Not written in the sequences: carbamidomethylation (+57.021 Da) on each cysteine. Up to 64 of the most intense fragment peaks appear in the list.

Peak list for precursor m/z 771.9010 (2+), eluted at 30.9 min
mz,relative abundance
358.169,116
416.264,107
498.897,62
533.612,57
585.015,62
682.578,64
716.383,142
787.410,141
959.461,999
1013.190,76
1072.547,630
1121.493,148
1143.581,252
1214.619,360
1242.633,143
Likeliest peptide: LSQAALGDANADAIGR - very likely
Mods: none | Molecular formula: C63H107N21O24 | Error: +5.0 ppm | Intensity explained: 74% | Cleavages seen: 6 of 15 | Specificity: one end was not made by the enzyme
Peaks accounted for: [(416.26, "y4"), (787.41, "y8"), (959.46, "y10"), (1072.55, "y11"), (1143.58, "y12"), (1214.62, "y13")]

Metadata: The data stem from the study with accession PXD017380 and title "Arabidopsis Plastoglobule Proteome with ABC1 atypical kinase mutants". Source species: Arabidopsis thaliana. The sample: strain: Col-0; time: 2.5 weeks growth; medium: soil, 16 hour photoperiod. The protein sample was treated with trypsin for digestion. The spectra were recorded on Q Exactive.